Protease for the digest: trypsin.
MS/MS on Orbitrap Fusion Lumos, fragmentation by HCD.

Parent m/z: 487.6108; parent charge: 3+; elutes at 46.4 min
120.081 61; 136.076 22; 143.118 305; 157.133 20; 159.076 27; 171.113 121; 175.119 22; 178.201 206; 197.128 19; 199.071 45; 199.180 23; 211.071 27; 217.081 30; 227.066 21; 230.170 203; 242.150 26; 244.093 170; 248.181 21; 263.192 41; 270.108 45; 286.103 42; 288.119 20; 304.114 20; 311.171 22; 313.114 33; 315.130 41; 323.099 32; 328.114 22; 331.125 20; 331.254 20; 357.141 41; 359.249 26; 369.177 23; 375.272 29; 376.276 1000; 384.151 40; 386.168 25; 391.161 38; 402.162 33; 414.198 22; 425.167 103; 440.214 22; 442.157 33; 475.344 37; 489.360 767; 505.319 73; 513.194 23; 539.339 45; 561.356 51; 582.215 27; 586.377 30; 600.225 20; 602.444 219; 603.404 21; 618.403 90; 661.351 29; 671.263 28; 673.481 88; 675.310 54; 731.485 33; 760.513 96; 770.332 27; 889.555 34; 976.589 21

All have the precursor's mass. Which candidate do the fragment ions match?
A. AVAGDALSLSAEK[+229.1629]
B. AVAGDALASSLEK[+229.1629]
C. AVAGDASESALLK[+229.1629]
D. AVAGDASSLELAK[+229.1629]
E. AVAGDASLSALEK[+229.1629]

Candidate C, AVAGDASESALLK[+229.1629].

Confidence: high, 99%
Peak identities: y1 +K[+229.1629] 376.276, y2 +L 489.360, y3 +L 602.444, y4 +A 673.481, y5 +S 760.513, y6 +E 889.555, y7 +S 976.589, b2 +AV 171.113, b3 +A 242.150, b5 +GD 414.198, y1-NH3 359.249, b9-H2O 770.332, a2 143.118, internal-AS 159.076, internal-SE-H2O 199.071, internal-SE 217.081, internal-AGD 244.093, internal-ASE-H2O 270.108, internal-SES-H2O 286.103, internal-ASE 288.119, internal-SES 304.114, internal-AGDA 315.130, internal-GDAS 331.125, cleaved tag 230.170